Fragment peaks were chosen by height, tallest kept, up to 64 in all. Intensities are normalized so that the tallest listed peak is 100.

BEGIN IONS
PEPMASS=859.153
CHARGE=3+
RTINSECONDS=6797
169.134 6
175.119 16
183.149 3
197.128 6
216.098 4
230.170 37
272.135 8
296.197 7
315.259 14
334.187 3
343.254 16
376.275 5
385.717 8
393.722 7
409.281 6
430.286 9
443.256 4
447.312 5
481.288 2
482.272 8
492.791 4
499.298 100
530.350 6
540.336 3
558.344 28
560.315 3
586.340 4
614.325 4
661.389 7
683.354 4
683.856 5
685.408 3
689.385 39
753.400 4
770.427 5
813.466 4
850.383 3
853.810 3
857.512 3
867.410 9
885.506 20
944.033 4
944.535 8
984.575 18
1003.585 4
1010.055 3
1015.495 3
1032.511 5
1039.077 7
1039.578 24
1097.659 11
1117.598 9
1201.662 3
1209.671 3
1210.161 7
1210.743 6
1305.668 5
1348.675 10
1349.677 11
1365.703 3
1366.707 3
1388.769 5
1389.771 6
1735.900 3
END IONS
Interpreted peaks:
175.12 y1 +R
499.30 y4 +PIN
614.33 y5 +D
770.43 y6 +R
385.72 y6++
1365.70 y11
683.35 y11++
944.03 y16++
343.25 b1 +(tmt)-I
430.29 b2 +S
558.34 b3 +Q
689.39 b4 +M
885.51 b6 +PV
984.58 b7 +V
1097.66 b8 +L
1210.74 b9 +I
1039.08 b16++
272.14 y2-NH3
481.29 y4-H2O
482.27 y4-NH3
753.40 y6-NH3
1015.50 y8-NH3
1348.68 y11-NH3
540.34 b3-H2O
315.26 a1
530.35 a3
661.39 a4
857.51 a6
169.13 int PV-CO
197.13 int PV
216.10 int SQ
296.20 int PVV
334.19 int PVH
409.28 int PVVL
230.17 tag ion
683.86 y11++ isotope
944.54 y16++ isotope
1349.68 y11-NH3 isotope
1366.71 y11 isotope
Matches:
  (tmt)-ISQMPVVLIPVHFDRDPINR (confidence 99%)
Matched intensity: 78%; Cleavages seen: 12 of 19; Protein: GMP synthase (glutamine-hydrolyzing) (bur, Q8WSN4); Protein's organism: Drosophila melanogaster; Measured neutral mass: 2574.437 Da; Order not fixed by the main ion series: P5-V6, P10-D14, P17-N19

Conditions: organism=Drosophila melanogaster. The sample: run type: fraction series; strain: w1118; material: thorax (skeletal muscle), male; mixed conditions: age 1 week and 8 weeks; fraction: 12. For digestion, trypsin was used. Instrument used: Orbitrap Fusion. Fragmentation used: HCD.